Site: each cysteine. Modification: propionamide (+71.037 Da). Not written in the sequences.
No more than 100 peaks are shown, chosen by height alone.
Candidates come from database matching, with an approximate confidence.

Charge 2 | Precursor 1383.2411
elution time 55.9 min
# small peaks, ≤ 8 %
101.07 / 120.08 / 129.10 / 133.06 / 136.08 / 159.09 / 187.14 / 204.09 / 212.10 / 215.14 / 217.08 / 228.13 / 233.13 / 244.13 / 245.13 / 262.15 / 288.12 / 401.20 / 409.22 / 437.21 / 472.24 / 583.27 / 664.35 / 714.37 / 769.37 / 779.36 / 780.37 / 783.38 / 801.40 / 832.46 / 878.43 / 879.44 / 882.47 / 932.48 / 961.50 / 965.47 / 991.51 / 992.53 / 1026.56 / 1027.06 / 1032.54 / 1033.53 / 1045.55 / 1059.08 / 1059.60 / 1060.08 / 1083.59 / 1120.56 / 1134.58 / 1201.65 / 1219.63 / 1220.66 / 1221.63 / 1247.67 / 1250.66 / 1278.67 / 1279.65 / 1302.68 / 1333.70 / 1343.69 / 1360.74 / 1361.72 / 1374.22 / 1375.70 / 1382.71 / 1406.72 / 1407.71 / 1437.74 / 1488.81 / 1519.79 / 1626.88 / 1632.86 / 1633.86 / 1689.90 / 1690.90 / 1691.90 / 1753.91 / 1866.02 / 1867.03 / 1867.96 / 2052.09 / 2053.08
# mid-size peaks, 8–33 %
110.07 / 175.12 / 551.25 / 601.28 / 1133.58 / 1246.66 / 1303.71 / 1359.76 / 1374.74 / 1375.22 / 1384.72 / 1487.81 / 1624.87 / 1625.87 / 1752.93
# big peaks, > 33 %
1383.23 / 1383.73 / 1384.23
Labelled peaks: 1383.73 precursor++ isotope, 1384.23 precursor++ 2nd isotope, 1383.23 precursor++, 1384.72 precursor++ 3rd isotope, 175.12 y1, 1624.87 y15, 110.07 Imm-H, 1487.81 y14, 1246.66 y12, 1359.76 y13, 1625.87 y15 isotope, 1752.93 y16, 1133.58 y11, 1374.74 precursor-NH3++, 601.28 b6, 288.12 b3, 1032.54 y10, 1866.02 y17, 1247.67 y12 isotope, 832.46 y8, 1488.81 y14 isotope, 1867.03 y17 isotope, 1374.22 precursor-H2O++, 1134.58 y11 isotope, 1278.67 b12, 882.47 b9-H2O, 961.50 y9, 1026.56 y19++, 1027.06 y19++ isotope, 1406.72 b13, 714.37 b7, 2053.08 y19 isotope, 1626.88 y15 2nd isotope, 401.20 b4, 1519.79 b14, 2052.09 y19, 217.08 b2, 783.38 b8-H2O, 801.40 b8, 187.14 int(LT-CO), 1407.71 b13 isotope, 472.24 b5, 215.14 int(LT), 583.27 b6-H2O, 101.07 Imm-Q
Likeliest peptide: SEALAELSVLQHQILTAESTGALLDR [tentative]; else SEALAELSVLQHQLLTAESTGALLDR [tentative]
Observed mass: 2764.468 Da

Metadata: The peptides result from digestion with trypsin. Analysis was carried out on Q Exactive.